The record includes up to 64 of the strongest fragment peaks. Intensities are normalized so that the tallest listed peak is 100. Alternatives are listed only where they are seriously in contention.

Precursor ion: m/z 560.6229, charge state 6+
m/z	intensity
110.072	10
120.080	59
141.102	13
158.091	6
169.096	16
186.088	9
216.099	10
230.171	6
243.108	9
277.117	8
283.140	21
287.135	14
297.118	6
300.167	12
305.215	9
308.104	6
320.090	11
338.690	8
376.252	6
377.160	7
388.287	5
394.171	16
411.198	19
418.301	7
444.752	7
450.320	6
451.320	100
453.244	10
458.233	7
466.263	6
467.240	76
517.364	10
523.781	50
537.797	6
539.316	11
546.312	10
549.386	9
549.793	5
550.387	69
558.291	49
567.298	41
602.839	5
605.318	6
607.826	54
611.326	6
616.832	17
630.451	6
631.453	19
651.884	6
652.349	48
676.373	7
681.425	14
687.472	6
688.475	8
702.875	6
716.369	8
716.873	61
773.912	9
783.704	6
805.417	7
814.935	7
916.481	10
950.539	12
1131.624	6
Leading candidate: (+304.21)-AYHEQLSVAEITNAC(+57.02)FEPANQMVK(+304.21) (confidence 0.99)
PTMs: a TMTpro tag on the N-terminus, carbamidomethylation on C15 and a TMTpro tag on K24 | Elemental formula: C135[13C]14H234N34[15N]4O45S2 | Calculated mass: 3357.6983 Da | Mass error: -1.3 ppm | Matched intensity: 79% | Bonds covered: 15 of 23 | Observed mass: 3357.694 Da
Peak labels:
451.320 y1
467.240 b5++
550.387 y2
716.873 b10++
120.080 Imm-F
607.826 b8-H2O++
523.781 b6++
558.291 b7-H2O++
652.349 b9++
567.298 b7++
283.140 internal-PAN
411.198 internal-PANQ
616.832 b8++
169.096 internal-PA
681.425 y3
287.135 internal-TNA
141.102 internal-PA-CO
539.316 b2
110.072 Imm-H
546.312 y7++
916.481 b14++
216.099 internal-TN
243.108 internal-NQ
305.215 cleaved tag
186.088 internal-NA
338.690 b3++
277.117 internal-FE
814.935 b12-H2O++
805.417 b4
458.233 b5-H2O++
676.373 b3
158.091 internal-NA-CO
308.104 internal-C(+57.02)F
537.797 y7-NH3++
376.252 b1

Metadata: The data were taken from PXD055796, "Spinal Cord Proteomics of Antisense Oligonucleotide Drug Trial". Sample organism: Homo sapiens. Recorded for this sample: run type: fraction series; material: spinal cord tissue; extract: high-pH reversed-phase peptide fraction; fraction: 86. Digestion: trypsin. Instrument: Orbitrap Astral; fragmentation: HCD.